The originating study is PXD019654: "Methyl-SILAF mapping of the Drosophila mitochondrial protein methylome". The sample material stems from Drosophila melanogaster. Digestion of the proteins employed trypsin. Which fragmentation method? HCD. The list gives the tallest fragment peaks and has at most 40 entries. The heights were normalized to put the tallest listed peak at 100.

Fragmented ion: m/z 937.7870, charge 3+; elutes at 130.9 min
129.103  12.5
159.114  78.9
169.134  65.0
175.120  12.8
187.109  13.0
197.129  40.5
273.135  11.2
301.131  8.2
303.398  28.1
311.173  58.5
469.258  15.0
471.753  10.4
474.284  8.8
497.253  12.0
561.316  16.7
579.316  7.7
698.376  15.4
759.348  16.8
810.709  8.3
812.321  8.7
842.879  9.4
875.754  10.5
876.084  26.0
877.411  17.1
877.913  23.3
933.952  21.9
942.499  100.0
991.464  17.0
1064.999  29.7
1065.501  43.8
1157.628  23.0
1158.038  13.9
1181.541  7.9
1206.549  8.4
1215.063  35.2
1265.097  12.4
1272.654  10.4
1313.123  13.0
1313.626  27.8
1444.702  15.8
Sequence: SVPVNWFDIGHDGDDSKPFHSLWR (confidence 99%)
Mods: none | Chemical formula: C129H179N35O37 | Monoisotopic mass: 2810.3201 Da | Mass error: +6.8 ppm | Matched intensity: 89% | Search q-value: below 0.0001 | Neutral mass: 2810.339 Da | Order not fixed by the main ion series: S1-V2, P3-V4, G10-D12, G13-D14, S16-K17, P18-F19, L22-W23
Peak assignments: [(159.114, "a2"), (169.134, "int(VP-28)"), (175.120, "y1"), (187.109, "b2"), (197.129, "int(VP)"), (273.135, "int(NW-28)"), (301.131, "int(NW)"), (311.173, "int(PVN)"), (471.753, "y7^2"), (474.284, "y3"), (497.253, "int(PVNW)"), (561.316, "y4"), (579.316, "y9^2"), (698.376, "y5"), (759.348, "int(PVNWFD)"), (875.754, "y22^3"), (876.084, "y22^3 isotope"), (877.411, "y15^2"), (877.913, "y15^2 isotope"), (933.952, "y16^2"), (942.499, "y7"), (991.464, "y17^2"), (1064.999, "y18^2"), (1065.501, "y18^2 isotope"), (1157.628, "y9"), (1158.038, "y19^2"), (1206.549, "y20-17^2"), (1215.063, "y20^2"), (1272.654, "y10"), (1313.123, "y22^2"), (1313.626, "y22^2 isotope"), (1444.702, "y12")]